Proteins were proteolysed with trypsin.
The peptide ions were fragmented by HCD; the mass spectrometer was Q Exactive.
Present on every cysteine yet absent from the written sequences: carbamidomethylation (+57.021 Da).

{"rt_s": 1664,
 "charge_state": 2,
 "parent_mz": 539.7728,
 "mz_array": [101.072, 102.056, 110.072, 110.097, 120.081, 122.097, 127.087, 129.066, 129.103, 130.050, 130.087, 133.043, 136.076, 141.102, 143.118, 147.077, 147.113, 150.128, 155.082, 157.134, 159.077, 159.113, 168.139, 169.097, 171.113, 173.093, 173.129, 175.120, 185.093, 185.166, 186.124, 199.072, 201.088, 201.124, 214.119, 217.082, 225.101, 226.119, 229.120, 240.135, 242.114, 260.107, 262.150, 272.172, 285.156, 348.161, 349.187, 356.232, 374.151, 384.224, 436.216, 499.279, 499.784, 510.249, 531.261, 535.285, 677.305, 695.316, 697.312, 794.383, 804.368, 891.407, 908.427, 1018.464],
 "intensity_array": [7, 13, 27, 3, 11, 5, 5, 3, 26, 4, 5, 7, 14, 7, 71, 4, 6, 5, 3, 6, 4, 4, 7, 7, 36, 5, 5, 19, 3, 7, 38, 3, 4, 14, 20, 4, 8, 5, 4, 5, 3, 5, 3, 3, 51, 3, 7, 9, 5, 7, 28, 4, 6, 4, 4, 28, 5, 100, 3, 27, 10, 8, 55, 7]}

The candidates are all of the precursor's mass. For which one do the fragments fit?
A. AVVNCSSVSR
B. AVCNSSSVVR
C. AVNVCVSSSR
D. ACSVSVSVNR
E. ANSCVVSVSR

It is C, AVNVCVSSSR. Looking at matched b and y ions, we get 8 for A, 3 for B, 12 for C, 1 for D and 2 for E.

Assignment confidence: 99%
Identified fragments: 133.043 is imm. C(cam) | 143.118 is a2+ | 171.113 is b2+ | 175.120 is y1+ | 186.124 is internal VN-CO | 214.119 is internal VN | 260.107 is internal VC | 262.150 is y2+ | 285.156 is b3+ | 348.161 is y6++ | 349.187 is y3+ | 356.232 is a4+ | 374.151 is internal NVC | 384.224 is b4+ | 436.216 is y4+ | 531.261 is prec-NH3++ | 535.285 is y5+ | 677.305 is y6-H2O+ | 695.316 is y6+ | 794.383 is y7+ | 891.407 is y8-NH3+ | 908.427 is y8+